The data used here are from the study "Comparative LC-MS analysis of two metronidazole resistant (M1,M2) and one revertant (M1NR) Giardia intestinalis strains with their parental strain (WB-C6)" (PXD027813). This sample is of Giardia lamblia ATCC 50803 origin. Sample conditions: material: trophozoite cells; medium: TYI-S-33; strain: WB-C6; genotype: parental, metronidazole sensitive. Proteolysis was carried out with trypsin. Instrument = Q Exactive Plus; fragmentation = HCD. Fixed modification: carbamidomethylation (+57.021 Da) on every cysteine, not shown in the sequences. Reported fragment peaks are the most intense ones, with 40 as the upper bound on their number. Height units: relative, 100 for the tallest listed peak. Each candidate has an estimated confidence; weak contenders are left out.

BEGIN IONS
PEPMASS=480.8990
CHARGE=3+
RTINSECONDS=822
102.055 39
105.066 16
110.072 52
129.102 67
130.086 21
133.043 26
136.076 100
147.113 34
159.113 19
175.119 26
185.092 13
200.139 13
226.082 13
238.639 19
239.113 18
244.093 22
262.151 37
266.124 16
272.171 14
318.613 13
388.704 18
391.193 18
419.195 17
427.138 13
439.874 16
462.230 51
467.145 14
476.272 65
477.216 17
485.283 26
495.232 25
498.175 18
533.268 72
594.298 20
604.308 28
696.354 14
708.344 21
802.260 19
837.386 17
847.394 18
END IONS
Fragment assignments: y5 = 533.27 | imm(H) = 110.07 | y4 = 462.23 | imm(E) = 102.06 | y2 = 262.15 | y6 = 604.31 | y1 = 175.12 | b4 = 495.23 | int(NE) = 244.09 | b6 = 708.34 | b5 = 594.30 | b4-H2O++ = 239.11 | y3 = 391.19 | y8 = 847.39 | b7++ = 419.20 | b7 = 837.39 | b4-H2O = 477.22 | b2 = 266.12 | int(NE-H2O) = 226.08
Putative peptide: HQQTVNEAAAESR
How sure: confident
PTMs: none
Monoisotopic mass: 1439.6753 Da
Bond coverage: 10 of 12
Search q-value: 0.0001
Source protein: Coiled-coil protein (GL50803_00102248, A8BCZ2)
Residues: 414-426